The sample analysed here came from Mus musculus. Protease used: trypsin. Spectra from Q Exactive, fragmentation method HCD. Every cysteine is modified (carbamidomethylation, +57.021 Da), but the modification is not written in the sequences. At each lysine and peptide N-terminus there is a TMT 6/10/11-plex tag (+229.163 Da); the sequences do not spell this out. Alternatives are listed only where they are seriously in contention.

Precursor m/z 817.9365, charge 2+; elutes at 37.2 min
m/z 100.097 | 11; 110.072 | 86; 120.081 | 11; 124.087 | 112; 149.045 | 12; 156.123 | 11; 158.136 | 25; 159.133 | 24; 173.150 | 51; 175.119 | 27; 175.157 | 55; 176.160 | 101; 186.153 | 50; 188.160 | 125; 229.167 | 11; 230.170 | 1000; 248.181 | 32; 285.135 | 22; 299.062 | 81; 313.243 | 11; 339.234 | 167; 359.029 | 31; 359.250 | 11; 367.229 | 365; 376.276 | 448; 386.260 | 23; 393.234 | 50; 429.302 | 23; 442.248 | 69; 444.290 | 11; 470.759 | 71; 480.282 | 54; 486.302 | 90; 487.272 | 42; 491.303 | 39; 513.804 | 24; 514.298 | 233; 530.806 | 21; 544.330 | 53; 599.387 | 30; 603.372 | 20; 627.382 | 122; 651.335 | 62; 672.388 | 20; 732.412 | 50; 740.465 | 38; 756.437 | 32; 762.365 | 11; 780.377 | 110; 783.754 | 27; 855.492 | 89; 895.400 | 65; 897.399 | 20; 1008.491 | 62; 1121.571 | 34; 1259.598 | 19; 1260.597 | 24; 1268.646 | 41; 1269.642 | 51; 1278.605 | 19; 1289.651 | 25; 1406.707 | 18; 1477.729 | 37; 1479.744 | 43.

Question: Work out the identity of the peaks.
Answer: 110.07 -> imm. H, 120.08 -> imm. F, 230.17 -> whole tag, 339.23 -> a1, 359.25 -> y1-NH3, 367.23 -> b1, 376.28 -> y1, 486.30 -> a2, 491.30 -> y2, 514.30 -> b2, 599.39 -> a3, 627.38 -> b3, 651.34 -> y3, 740.47 -> b4, 762.37 -> y4-H2O, 780.38 -> y4, 855.49 -> b5, 895.40 -> y5, 1008.49 -> y6, 1121.57 -> y7, 1259.60 -> b8, 1260.60 -> b8+i, 1268.65 -> y8, 1269.64 -> y8+i

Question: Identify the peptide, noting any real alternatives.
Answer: HFILDECDK (confidence 99%)

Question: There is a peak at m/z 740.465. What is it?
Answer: That peak, m/z 740.465, is b4: the first 4 residues (HFIL), charge 1+.

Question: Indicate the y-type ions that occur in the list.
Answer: y1, y2, y3, y4, y5, y6, y7 and y8.

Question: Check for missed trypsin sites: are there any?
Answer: The peptide contains none.

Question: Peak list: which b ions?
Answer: b1, b2, b3, b4, b5 and b8.